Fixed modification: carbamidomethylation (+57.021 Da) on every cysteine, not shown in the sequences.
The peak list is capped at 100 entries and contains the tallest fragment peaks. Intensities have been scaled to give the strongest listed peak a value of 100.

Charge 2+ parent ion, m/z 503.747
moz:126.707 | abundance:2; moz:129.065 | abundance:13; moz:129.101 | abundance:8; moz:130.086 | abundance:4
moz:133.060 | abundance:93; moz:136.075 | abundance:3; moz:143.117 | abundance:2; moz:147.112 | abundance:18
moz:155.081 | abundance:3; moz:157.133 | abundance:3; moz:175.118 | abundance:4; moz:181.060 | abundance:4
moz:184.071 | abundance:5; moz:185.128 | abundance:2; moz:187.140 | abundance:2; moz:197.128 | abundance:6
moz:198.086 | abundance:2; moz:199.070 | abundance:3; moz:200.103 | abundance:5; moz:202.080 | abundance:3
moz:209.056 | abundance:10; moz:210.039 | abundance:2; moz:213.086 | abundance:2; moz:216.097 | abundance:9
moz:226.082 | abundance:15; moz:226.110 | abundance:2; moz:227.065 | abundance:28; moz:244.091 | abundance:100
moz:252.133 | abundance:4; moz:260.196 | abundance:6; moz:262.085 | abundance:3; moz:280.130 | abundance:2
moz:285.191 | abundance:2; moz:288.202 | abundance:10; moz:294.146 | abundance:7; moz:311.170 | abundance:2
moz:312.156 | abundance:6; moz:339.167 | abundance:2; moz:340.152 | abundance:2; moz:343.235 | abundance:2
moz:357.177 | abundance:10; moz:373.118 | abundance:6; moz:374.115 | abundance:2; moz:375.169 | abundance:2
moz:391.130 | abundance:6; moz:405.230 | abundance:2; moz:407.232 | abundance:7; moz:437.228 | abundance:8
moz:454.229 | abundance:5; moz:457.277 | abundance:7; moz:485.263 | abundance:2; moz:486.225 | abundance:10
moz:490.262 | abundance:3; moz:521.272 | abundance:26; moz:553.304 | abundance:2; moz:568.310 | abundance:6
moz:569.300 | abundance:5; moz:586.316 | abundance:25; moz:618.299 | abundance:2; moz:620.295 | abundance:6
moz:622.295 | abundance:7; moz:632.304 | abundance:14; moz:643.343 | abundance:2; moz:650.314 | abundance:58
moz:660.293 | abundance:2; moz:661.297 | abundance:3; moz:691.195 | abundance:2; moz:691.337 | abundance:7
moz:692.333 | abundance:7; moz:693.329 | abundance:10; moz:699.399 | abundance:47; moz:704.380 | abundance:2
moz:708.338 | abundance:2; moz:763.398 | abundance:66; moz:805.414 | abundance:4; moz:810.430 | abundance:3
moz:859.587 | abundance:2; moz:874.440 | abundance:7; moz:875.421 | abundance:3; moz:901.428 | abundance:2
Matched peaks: {"147.112": "y1 +K", "260.196": "y2 +I", "407.232": "y3 +M[Oxidation]", "521.272": "y4 +N", "650.314": "y5 +E", "763.398": "y6 +I", "244.091": "b2 +DQ", "357.177": "b3 +I", "129.101": "y1-H2O", "130.086": "y1-NH3", "343.235": "y3-CH4SO", "457.277": "y4-CH4SO", "586.316": "y5-CH4SO", "632.304": "y5-H2O", "699.399": "y6-CH4SO", "437.228": "y7-H2O^2", "226.082": "b2-H2O", "227.065": "b2-NH3", "339.167": "b3-H2O", "340.152": "b3-NH3", "216.097": "a2", "262.085": "int(NM[Oxidation])", "373.118": "int(ENM[Oxidation]-H2O)", "375.169": "int(NM[Oxidation]I)", "391.130": "int(ENM[Oxidation])"}
Leading candidate: DQIENM[Oxidation]IK
P(correct): 0.99
Modified residues: oxidation on M6 | Elemental formula: C41H71N11O16S | Theoretical neutral mass: 1005.4801 Da | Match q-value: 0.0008 | Protein match: Heat shock protein hsp-6 (hsp-6, P11141) | Observed mass: 1005.479 Da | Order not shown by the fragments: D1-Q2

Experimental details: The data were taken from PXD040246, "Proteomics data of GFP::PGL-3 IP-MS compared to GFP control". Sample source (organism): Caenorhabditis elegans. The sample: material: embryos; treatment: heat stress (26 °C); extract: GFP-Trap immunoprecipitation. The peptides come from proteins digested with trypsin. Spectra were acquired by HCD fragmentation; the instrument was Orbitrap Exploris 480.